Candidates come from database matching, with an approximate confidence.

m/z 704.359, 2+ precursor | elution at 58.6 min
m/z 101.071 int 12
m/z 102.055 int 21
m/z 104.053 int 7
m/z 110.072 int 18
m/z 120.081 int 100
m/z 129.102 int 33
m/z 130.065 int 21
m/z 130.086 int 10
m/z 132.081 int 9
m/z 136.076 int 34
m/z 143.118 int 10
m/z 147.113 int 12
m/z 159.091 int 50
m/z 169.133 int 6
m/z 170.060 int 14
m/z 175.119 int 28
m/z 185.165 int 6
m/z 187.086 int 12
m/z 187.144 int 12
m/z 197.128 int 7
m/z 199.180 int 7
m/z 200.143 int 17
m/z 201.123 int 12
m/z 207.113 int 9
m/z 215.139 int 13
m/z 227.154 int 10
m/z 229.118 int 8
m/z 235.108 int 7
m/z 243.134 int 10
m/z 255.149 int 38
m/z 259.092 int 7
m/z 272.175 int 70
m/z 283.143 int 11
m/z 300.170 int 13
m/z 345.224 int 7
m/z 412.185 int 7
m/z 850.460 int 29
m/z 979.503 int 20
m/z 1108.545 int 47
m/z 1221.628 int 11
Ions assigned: 102.06 is immonium E, 104.05 is immonium M, 120.08 is immonium F, 159.09 is immonium W, 175.12 is y1, 215.14 is internal LE-CO, 243.13 is internal LE, 259.09 is internal EE, 272.18 is a2, 300.17 is b2, 345.22 is y3, 850.46 is y8, 979.50 is y9, 1108.55 is y10, 1221.63 is y11
Peptide candidates:
1) WLEEFGGMLGLR (99%)
Mods: none
Chemical formula: C65H98N16O17S
Calculated monoisotopic mass: 1406.7017 Da
Explained intensity: 56%
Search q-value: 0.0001

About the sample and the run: The sample under study is from Roseburia intestinalis L1-82. Mid-exponential cultures; bead-beating lysis, TCA precipitation, SDS-PAGE cut into five slices, in-gel tryptic digestion, C18 ZipTip desalting; nanoLC-MS/MS on Q Exactive; MaxQuant label-free quantification. Protease: trypsin. Instrument: Q Exactive (fragmentation by HCD).